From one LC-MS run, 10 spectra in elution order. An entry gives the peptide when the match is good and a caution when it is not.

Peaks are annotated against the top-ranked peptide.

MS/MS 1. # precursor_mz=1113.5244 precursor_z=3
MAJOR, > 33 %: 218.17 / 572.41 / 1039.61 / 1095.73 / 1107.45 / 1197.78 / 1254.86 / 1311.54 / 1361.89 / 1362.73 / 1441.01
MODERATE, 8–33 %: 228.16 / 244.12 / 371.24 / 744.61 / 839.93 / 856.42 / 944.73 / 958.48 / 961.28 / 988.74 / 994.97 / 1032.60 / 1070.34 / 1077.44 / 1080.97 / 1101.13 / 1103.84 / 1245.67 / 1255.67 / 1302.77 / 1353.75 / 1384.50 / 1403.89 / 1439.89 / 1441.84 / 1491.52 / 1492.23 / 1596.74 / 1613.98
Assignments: none made
Candidate peptides: unassigned
Measured neutral mass: 3337.551 Da

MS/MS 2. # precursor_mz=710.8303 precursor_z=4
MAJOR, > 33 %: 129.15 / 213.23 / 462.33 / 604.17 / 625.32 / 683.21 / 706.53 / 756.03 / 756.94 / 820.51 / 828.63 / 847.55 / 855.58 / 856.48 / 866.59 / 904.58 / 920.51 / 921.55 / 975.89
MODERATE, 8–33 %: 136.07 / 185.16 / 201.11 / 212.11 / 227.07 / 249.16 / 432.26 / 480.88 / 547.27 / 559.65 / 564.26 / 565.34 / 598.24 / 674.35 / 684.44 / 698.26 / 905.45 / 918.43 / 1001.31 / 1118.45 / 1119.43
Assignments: none made
Candidate peptides: none found
Measured neutral mass: 2839.292 Da

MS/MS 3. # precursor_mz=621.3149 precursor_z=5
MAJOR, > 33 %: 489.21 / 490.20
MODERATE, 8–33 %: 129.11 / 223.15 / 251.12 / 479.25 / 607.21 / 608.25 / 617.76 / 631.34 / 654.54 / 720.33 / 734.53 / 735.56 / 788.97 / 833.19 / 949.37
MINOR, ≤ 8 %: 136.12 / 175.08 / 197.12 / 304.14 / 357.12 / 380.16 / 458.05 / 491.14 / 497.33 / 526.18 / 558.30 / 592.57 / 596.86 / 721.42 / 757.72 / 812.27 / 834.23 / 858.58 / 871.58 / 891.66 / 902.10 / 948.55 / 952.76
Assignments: none made
Candidate peptides: unidentified
Measured neutral mass: 3101.538 Da

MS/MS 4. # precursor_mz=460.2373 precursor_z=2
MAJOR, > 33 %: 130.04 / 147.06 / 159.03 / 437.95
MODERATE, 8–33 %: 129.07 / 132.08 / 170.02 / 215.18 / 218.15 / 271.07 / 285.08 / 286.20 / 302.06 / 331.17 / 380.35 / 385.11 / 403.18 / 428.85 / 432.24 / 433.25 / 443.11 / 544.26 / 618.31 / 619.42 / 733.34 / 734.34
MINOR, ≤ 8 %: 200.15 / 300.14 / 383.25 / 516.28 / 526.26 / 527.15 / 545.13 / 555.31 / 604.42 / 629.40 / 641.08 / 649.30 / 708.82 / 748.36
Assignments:
ion	m/z
y1	147.06
y2	218.15
y3	331.17
y4	432.24
y5	618.31
y6	733.34
b2	302.06
y1-18	129.07
y1-17	130.04
y2-18	200.15
b2-17	285.08
Candidate peptides: {"WDWTLAK": "98%"}
Cleavages seen: 6 of 6
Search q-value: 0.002
Measured neutral mass: 918.460 Da

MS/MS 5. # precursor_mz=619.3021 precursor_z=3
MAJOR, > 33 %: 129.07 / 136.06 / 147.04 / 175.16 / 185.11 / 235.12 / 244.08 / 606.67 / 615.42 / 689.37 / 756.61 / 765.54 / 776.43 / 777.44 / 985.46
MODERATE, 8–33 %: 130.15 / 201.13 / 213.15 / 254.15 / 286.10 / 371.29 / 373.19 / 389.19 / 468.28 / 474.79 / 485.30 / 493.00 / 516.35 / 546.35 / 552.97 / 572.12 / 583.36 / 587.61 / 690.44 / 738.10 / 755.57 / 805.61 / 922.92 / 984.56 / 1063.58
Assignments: none made
Candidate peptides: no confident match
Measured neutral mass: 1854.884 Da

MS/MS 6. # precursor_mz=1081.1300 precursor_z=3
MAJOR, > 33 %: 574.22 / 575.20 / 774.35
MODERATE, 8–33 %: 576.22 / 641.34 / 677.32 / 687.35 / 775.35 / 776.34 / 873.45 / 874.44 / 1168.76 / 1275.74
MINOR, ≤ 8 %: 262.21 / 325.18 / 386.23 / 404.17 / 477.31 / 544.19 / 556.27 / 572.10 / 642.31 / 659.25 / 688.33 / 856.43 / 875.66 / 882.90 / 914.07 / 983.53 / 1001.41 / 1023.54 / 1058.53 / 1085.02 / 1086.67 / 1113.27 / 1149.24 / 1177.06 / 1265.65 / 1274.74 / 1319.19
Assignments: none made
Candidate peptides: unidentified
Measured neutral mass: 3240.368 Da

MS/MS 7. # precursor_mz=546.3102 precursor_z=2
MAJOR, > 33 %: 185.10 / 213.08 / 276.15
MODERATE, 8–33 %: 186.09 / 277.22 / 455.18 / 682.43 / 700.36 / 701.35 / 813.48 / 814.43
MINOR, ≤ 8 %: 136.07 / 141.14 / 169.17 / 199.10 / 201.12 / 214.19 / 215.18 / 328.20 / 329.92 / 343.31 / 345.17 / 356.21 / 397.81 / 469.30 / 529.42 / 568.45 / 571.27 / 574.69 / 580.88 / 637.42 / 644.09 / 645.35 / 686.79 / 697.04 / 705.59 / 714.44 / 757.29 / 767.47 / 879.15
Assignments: none made
Candidate peptides: not identified
Measured neutral mass: 1090.606 Da

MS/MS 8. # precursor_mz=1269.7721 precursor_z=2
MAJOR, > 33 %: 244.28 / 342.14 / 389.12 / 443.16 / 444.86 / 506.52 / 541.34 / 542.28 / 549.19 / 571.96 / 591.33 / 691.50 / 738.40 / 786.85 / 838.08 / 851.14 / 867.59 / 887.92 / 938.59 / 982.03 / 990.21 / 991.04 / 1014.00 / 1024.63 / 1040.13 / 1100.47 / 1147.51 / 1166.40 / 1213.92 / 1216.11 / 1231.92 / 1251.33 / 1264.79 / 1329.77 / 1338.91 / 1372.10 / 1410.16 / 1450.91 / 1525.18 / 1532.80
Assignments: none made
Candidate peptides: no reliable match
Measured neutral mass: 2537.530 Da

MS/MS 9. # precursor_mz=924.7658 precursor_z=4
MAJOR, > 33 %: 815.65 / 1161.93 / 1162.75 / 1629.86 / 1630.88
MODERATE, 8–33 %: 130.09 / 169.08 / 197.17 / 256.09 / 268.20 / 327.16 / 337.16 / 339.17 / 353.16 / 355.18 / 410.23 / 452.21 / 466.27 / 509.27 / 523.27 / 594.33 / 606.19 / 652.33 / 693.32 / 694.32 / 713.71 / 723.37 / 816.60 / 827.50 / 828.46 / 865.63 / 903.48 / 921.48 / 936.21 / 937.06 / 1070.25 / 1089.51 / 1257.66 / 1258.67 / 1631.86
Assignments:
ion	m/z
y7	827.50
y15	1629.86
y15^2	815.65
y18^2	936.21
y21^3	713.71
y23^2	1161.93
b3	256.09
b4	355.18
b5	452.21
b7	652.33
b8	723.37
b10	921.48
b12	1089.51
y1-17	130.09
b4-18	337.16
b10-18	903.48
b14-18	1257.66
a4	327.16
a6	523.27
y7 iso1	828.46
b14-18 iso1	1258.67
y15 iso1	1630.88
Candidate peptides: {"SAPVPVTAPTPAVSVPSPAVAAVPSGVFTDVPISNIRK": "90%"}
Cleavages seen: 12 of 37
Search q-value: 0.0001
Measured neutral mass: 3695.034 Da

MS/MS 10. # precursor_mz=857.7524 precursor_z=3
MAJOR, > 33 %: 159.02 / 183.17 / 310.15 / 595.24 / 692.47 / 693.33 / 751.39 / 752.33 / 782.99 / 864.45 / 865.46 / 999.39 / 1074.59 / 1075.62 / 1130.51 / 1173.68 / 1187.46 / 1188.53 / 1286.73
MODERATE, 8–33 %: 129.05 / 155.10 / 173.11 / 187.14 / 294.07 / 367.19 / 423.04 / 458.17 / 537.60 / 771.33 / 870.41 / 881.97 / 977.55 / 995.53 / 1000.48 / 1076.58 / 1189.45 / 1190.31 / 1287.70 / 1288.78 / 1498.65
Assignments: none made
Candidate peptides: not identified
Measured neutral mass: 2570.235 Da

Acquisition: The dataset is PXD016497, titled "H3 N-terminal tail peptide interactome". This sample is of Xenopus laevis origin. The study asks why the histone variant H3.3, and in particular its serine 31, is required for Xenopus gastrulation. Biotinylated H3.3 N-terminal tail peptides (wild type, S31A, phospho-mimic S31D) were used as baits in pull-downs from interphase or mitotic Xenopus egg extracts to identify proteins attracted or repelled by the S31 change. Streptavidin beads carrying biotinylated H3.3 tail peptides incubated with interphase or mitotic egg extracts, washed, on-bead trypsin/LysC digestion, C18 StageTip desalting; RSLCnano nanoLC coupled to an Orbitrap Fusion Tribrid; Sequest HF search (Proteome Discoverer). Sample details: material: egg extract; extract: biotinylated H3.3 N-terminal tail peptide pull-down, streptavidin beads. The digesting enzyme was trypsin. Fragmented by HCD. Fragment m/z values are accurate only to about 0.5.